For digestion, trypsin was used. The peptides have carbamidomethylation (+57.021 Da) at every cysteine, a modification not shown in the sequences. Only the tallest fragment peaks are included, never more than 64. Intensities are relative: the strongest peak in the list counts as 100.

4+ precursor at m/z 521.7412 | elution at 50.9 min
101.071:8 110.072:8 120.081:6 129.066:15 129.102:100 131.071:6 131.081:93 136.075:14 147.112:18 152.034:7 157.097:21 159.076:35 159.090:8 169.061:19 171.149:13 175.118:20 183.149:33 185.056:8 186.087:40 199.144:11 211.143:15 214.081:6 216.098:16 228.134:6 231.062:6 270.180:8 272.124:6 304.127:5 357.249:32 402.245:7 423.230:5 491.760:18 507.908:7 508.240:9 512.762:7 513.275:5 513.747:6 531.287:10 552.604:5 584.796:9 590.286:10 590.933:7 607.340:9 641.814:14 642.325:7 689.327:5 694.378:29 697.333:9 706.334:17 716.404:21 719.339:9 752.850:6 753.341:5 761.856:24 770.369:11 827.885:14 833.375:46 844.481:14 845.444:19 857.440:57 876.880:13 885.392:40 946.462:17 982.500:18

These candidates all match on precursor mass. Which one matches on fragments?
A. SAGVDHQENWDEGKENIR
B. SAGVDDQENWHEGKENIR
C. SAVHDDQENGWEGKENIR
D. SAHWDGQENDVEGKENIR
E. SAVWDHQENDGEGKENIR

SAGVDDQENWHEGKENIR, option B. Matched ions (b and y): 10 for A, 16 for B, 7 for C, 7 for D and 7 for E.

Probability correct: 0.99
Matched peaks: y1 (175.118); y3 (402.245); y4 (531.287); y6 (716.404); y7 (845.444); y7 2+ (423.230); y8 (982.500); y8 2+ (491.760); y9 2+ (584.796); y10 2+ (641.814); y11 2+ (706.334); y12 2+ (770.369); y13 2+ (827.885); y14 2+ (885.392); b2 (159.076); b3 (216.098); y4-H2O (513.275); y11-H2O 2+ (697.333); y12-NH3 2+ (761.856); y14-NH3 2+ (876.880); a2 (131.081); int(AGV) (228.134); int(GVD) (272.124); Q immonium (101.071); H immonium (110.072); W immonium (159.090)